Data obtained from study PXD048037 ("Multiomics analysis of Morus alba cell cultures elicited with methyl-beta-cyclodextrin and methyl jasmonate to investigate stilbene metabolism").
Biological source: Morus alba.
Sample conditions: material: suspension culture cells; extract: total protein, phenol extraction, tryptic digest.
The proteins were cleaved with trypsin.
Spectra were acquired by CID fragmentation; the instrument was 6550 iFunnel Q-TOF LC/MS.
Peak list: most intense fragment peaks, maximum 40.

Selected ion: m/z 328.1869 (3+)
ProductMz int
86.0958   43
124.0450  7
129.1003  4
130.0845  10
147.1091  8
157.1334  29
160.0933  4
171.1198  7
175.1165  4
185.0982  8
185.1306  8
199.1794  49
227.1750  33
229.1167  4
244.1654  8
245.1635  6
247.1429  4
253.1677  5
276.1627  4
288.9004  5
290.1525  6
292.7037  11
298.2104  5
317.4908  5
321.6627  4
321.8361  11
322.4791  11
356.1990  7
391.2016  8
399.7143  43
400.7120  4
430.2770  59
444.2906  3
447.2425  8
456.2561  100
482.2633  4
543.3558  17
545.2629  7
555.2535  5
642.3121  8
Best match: ALRPDWPK (98%)
Mods: none
Precursor error: -0.7 ppm
Cleavages seen: 6 of 7
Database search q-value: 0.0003
Observed mass: 981.539 Da
Marked peaks:
147.1091 y1
244.1654 y2
545.2629 y4
642.3121 y5
321.6627 y5^2+
399.7143 y6^2+
456.2561 y7^2+
185.1306 b2
171.1198 b3^2+
129.1003 y1-H2O
130.0845 y1-NH3
391.2016 y6-NH3^2+
447.2425 y7-H2O^2+
157.1334 a2
86.0958 imm(L/I)